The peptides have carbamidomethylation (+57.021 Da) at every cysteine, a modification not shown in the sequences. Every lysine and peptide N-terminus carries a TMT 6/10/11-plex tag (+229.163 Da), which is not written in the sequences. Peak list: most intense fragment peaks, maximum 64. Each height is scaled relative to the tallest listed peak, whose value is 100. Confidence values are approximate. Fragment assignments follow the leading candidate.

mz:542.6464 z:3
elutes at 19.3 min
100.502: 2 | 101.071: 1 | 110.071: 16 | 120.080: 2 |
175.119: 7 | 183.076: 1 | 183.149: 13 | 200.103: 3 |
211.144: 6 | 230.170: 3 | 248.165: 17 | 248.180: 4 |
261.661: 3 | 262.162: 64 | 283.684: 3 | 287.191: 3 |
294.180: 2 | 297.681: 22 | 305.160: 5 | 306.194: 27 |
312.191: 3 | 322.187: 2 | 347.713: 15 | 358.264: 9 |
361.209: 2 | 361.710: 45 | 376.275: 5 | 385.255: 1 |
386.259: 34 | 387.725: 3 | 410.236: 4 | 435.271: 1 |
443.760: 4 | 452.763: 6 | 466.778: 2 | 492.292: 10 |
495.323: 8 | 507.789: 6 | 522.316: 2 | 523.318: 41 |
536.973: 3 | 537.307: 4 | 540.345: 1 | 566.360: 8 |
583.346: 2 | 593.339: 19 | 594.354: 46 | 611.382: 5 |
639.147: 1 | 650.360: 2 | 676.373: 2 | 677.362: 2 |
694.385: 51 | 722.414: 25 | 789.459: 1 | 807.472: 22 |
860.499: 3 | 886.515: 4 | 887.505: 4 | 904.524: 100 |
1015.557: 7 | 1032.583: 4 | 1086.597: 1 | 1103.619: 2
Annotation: {"Imm-Q": 101.07, "Imm-H": 110.07, "Imm-F": 120.08, "y1": 175.12, "int. PL-CO": 183.15, "int. AQ": 200.10, "int. PL": 211.14, "intact tag": 230.17, "b3 2+": 262.16, "b1": 287.19, "int. PLT-H2O": 294.18, "b4 2+": 297.68, "y2-NH3": 305.16, "int. PLT": 312.19, "y2": 322.19, "a2": 358.26, "b5 2+": 361.71, "b2": 386.26, "b6 2+": 410.24, "y3": 435.27, "y8-H2O 2+": 443.76, "y8 2+": 452.76, "b7 2+": 466.78, "y4": 492.29, "a3": 495.32, "y9-H2O 2+": 507.79, "b3": 523.32, "precursor-NH3 3+": 536.97, "precursor-NH3 3+ isotope": 537.31, "a4": 566.36, "int. PLTTGI": 583.35, "y5": 593.34, "b4": 594.35, "y6-H2O": 676.37, "y6-NH3": 677.36, "y6": 694.39, "b5": 722.41, "y7-H2O": 789.46, "y7": 807.47, "y8-H2O": 886.52, "y8-NH3": 887.51, "y8": 904.52, "y9-NH3": 1015.56, "y9": 1032.58, "y10-NH3": 1086.60, "y10": 1103.62}
Potential peptides: {"GVHAQPLTTGIFR": 0.99}
Chemical formula: C71[13C]4H121N20[15N]O19
Precursor mass error: -4.8 ppm
Matched intensity: 86%
Cleavages seen: 12 of 12
Taxon: Chaetomium thermophilum
Neutral mass: 1624.917 Da
Order taken from the database: none

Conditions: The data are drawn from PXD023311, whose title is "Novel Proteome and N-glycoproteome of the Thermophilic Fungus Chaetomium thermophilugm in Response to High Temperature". The sample material stems from Thermochaetoides thermophila. The proteins underwent trypsin digestion. The measurements used Q Exactive Plus as the mass spectrometer and HCD for fragmentation.